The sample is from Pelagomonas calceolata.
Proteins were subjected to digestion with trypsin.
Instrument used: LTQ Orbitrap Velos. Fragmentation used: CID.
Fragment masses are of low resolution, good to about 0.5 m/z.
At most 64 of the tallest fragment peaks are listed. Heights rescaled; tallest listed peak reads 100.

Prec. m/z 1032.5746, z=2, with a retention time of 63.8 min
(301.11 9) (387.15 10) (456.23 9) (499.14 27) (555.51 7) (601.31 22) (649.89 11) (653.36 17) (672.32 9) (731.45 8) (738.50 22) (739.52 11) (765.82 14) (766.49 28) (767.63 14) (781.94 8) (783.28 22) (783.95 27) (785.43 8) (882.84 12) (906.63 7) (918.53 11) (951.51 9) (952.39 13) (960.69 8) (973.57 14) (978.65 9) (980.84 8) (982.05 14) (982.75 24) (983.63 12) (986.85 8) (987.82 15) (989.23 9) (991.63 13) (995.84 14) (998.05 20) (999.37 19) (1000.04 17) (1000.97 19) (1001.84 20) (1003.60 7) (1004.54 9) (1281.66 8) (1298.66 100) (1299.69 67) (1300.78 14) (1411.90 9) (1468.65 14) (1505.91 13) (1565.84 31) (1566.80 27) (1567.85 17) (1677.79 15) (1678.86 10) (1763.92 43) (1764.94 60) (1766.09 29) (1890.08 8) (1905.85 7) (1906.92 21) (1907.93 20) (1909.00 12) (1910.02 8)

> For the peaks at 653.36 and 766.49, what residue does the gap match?
The peaks are 113.13 apart, matching leucine or isoleucine (L/I) with residue mass 113.08.

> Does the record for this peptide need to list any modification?
Yes, this peptide has a TMT 6/10/11-plex tag on the N-terminus and carbamidomethylation on C10.

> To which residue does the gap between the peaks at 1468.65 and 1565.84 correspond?
Gap 97.19: proline (P), residue mass 97.05.

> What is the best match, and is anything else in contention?
(tmt)-APTPGLPANC(cam)ALLGDIVR
How sure: 0.99

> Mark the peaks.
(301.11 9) [b1] (387.15 10) [y3] (456.23 9) [?] (499.14 27) [b3] (555.51 7) [?] (601.31 22) [y11 2+] (649.89 11) [y12 2+] (653.36 17) [b5] (672.32 9) [y6] (731.45 8) [?] (738.50 22) [a6] (739.52 11) [?] (765.82 14) [?] (766.49 28) [b6] (767.63 14) [b6 isotope] (781.94 8) [?] (783.28 22) [?] (783.95 27) [?] (785.43 8) [y7] (882.84 12) [?] (906.63 7) [a8] (918.53 11) [?] (951.51 9) [?] (952.39 13) [?] (960.69 8) [?] (973.57 14) [?] (978.65 9) [?] (980.84 8) [?] (982.05 14) [?] (982.75 24) [?] (983.63 12) [?] (986.85 8) [?] (987.82 15) [?] (989.23 9) [?] (991.63 13) [?] (995.84 14) [?] (998.05 20) [?] (999.37 19) [?] (1000.04 17) [?] (1000.97 19) [?] (1001.84 20) [?] (1003.60 7) [?] (1004.54 9) [?] (1281.66 8) [y12-NH3] (1298.66 100) [y12] (1299.69 67) [y12 isotope] (1300.78 14) [?] (1411.90 9) [?] (1468.65 14) [y14] (1505.91 13) [b13] (1565.84 31) [y15] (1566.80 27) [y15 isotope] (1567.85 17) [?] (1677.79 15) [b15] (1678.86 10) [b15 isotope] (1763.92 43) [y17] (1764.94 60) [?] (1766.09 29) [?] (1890.08 8) [b17] (1905.85 7) [?] (1906.92 21) [?] (1907.93 20) [?] (1909.00 12) [?] (1910.02 8) [?]

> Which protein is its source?
Protein kinase domain-containing protein (PECAL_2P14940, A0A8J2SAY2), residues 353 to 370.

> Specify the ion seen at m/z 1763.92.
Peak m/z 1763.92 -> y17: the last 17 residues (PTPGLPANCALLGDIVR), charge 1+.

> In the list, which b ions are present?
b1, b3, b5, b6, b13, b15 and b17.